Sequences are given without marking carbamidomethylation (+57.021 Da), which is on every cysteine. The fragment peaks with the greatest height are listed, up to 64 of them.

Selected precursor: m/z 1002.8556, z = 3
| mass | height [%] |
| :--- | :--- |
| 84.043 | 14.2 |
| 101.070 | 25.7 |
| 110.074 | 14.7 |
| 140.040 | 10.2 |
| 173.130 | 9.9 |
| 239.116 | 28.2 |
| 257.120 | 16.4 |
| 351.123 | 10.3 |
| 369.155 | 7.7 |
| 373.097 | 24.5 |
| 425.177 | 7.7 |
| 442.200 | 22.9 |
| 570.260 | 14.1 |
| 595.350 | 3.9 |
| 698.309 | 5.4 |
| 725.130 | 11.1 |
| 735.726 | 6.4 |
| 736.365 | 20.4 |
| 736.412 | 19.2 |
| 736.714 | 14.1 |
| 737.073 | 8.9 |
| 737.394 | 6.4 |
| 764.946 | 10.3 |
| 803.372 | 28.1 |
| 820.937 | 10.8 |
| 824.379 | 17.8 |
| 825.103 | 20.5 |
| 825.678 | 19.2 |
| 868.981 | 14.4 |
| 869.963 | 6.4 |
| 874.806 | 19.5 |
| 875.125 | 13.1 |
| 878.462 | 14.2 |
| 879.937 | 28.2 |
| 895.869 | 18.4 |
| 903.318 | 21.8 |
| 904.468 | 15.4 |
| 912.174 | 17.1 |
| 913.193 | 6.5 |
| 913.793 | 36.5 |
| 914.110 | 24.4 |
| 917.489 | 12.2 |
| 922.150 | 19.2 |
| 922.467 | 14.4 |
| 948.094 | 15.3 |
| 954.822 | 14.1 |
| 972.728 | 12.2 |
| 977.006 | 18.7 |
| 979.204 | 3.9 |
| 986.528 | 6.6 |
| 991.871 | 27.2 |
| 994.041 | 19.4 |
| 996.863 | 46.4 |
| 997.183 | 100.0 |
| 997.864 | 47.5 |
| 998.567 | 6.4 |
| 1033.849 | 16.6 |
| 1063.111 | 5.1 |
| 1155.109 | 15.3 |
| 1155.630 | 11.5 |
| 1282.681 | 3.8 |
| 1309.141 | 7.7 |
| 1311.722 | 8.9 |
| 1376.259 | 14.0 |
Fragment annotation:
m/z 595.350: y5
m/z 998.567: y17²⁺
m/z 1155.109: y20²⁺
m/z 1311.722: y23²⁺
m/z 874.806: y23³⁺
m/z 917.489: y24³⁺
m/z 257.120: b2
m/z 442.200: b4
m/z 570.260: b5
m/z 698.309: b6
m/z 878.462: y8-NH3
m/z 868.981: y15-H2O²⁺
m/z 239.116: b2-H2O
m/z 425.177: b4-NH3
m/z 101.070: a1
m/z 996.863: precursor-H2O³⁺
m/z 997.183: precursor-NH3³⁺
m/z 84.043: imm. Q-NH3
m/z 110.074: imm. H
Match: QQQGQQGQQLQQVISRIYQTATHLPK, 90%
Mods: none; Molecular formula: C129H212N42O41; Error: -11.5 ppm; Share of listed intensity explained: 36%; From protein: Bifunctional inhibitor/plant lipid transfer protein/seed storage helical domain-containing protein (BOLC1T03708H, A0A3P6GAV5); Location: 134-159; Species: Brassica oleracea; Residues the ladder does not order: G7-Q9, L10-A21, T22-K26

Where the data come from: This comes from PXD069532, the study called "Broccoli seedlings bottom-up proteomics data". Source organism: Brassica oleracea var. italica. Digestion enzyme: trypsin. Setup: 6550 iFunnel Q-TOF LC/MS, HCD.